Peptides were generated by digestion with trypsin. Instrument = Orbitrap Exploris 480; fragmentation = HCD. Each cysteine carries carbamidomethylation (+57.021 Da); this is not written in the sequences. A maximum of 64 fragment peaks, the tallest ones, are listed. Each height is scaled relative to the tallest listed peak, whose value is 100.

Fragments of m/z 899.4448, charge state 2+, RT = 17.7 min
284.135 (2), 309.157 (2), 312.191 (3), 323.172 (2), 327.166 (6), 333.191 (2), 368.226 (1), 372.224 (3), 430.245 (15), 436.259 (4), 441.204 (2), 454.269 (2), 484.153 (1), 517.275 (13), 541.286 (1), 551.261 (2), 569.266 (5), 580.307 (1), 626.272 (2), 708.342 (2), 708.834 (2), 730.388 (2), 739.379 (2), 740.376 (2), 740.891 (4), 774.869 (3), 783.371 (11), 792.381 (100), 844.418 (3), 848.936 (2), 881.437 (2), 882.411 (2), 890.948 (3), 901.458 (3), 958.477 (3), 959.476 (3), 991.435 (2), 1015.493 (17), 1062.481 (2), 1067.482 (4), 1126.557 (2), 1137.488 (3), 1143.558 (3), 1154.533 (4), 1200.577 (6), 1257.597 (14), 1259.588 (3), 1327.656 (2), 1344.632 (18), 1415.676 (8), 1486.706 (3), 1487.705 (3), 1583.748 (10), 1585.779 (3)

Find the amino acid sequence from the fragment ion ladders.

The uncharged mass of the precursor at m/z 899.4448 (2+) is 1796.875 Da.

Reading from the C-terminal end, the y series starts at water plus a proton (19.018):
y2 333.191: +314.173 = a mass that would fit K + W
y3 430.245: +97.054 = P
y4 517.275: +87.030 = S
y ion 730.388: +213.113 = a mass that would fit G + R, or N + V
y ion 844.418: +114.030 = N
y ion 901.458: +57.040 = G
y ion 958.477: +57.019 = G
y ion 1015.493: +57.016 = G
y ion 1143.558: +128.065 = Q
y ion 1200.577: +57.019 = G
y ion 1257.597: +57.020 = G
y ion 1344.632: +87.035 = S
y ion 1415.676: +71.044 = A
y ion 1486.706: +71.030 = A
y ion 1583.748: +97.042 = P
Delta (MH+ - last y): 214.13 = a mass that would fit L/I + T

b ions in order from the N-terminus, measured from a proton (1.007):
b ion 312.191: +311.184 = an unassigned stretch
b ion 454.269: +142.078 = a gap consistent with A + A

Putting the steps together: [214.13 Da]PAASGGQGGGN[213.113 Da]SP[314.173 Da]. This is not a full sequence.

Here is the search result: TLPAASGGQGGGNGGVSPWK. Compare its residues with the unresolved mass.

Gap 214.13 -> TL (214.132)
Gap 213.113 -> GGV (213.111)
Gap 314.173 -> WK (314.174)
Calculated mass 1796.881 Da; observed 1796.875 Da.

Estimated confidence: 99%
Labelled peaks: 312.191: b3 | 327.166: internal-PAAS | 333.191: y2 | 430.245: y3 | 436.259: b5-H2O | 454.269: b5 | 517.275: y4 | 580.307: b7-H2O | 708.342: y16++ | 730.388: y7 | 783.371: y18-H2O++ | 792.381: y18++ | 844.418: y8 | 848.936: y19++ | 890.948: parent-NH3++ | 901.458: y9 | 958.477: y10 | 959.476: y10 M+1 | 1015.493: y11 | 1143.558: y12 | 1200.577: y13 | 1257.597: y14 | 1344.632: y15 | 1415.676: y16 | 1486.706: y17 | 1487.705: y17 M+1 | 1583.748: y18